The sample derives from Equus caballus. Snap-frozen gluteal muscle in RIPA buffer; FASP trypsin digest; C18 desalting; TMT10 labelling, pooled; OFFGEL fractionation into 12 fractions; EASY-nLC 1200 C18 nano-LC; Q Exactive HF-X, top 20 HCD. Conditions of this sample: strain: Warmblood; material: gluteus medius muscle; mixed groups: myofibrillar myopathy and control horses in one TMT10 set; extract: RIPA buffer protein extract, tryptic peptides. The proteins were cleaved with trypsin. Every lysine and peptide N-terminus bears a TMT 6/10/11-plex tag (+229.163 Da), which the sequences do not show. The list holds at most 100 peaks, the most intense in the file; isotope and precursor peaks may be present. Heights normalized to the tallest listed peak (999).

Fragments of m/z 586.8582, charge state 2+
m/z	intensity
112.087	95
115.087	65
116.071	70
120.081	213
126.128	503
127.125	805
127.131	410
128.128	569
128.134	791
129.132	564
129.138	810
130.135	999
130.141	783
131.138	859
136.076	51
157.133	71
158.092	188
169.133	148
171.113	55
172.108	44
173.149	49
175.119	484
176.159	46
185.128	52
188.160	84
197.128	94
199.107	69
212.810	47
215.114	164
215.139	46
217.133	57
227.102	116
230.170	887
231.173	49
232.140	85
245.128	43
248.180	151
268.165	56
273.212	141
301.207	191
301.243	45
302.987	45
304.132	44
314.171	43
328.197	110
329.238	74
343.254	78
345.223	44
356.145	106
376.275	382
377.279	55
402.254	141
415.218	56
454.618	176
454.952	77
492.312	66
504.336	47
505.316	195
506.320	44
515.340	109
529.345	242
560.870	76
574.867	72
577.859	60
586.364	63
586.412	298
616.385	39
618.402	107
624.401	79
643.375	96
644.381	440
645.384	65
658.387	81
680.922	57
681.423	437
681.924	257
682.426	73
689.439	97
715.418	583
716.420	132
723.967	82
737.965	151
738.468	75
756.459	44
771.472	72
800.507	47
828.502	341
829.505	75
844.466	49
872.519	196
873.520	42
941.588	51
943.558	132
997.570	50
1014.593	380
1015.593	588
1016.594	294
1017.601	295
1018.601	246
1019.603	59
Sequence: ATLEALLGR
Chance of being right: 99%
Mods: only the fixed ones
Formula: C49[13C]4H94N13[15N]O15
Precursor error: -9.3 ppm
Cleavages seen: 8 of 8
Protein: Synemin (SYNM, A0A9L0S1K2)
Taxon: Equus caballus
Order not shown by the fragments: none
Fragment annotation: 112.087 is imm. R-NH3; 126.128 is reporter ion; 127.125 is reporter ion; 127.131 is reporter ion; 128.128 is reporter ion; 128.134 is reporter ion; 129.132 is reporter ion; 129.138 is reporter ion; 130.135 is reporter ion; 130.141 is reporter ion; 131.138 is reporter ion; 158.092 is y1-NH3; 175.119 is y1; 215.114 is y2-NH3; 230.170 is cleaved tag; 231.173 is cleaved tag isotope; 232.140 is y2; 273.212 is a1; 301.207 is b1; 314.171 is internal LEA; 328.197 is y3-NH3; 345.223 is y3; 402.254 is b2; 415.218 is internal TLEA; 515.340 is b3; 529.345 is y5; 577.859 is precursor-H2O^2; 616.385 is a4; 644.381 is b4; 645.384 is b4 isotope; 658.387 is y6; 715.418 is b5; 716.420 is b5 isotope; 771.472 is y7; 800.507 is a6; 828.502 is b6; 829.505 is b6 isotope; 872.519 is y8; 873.520 is y8 isotope; 941.588 is b7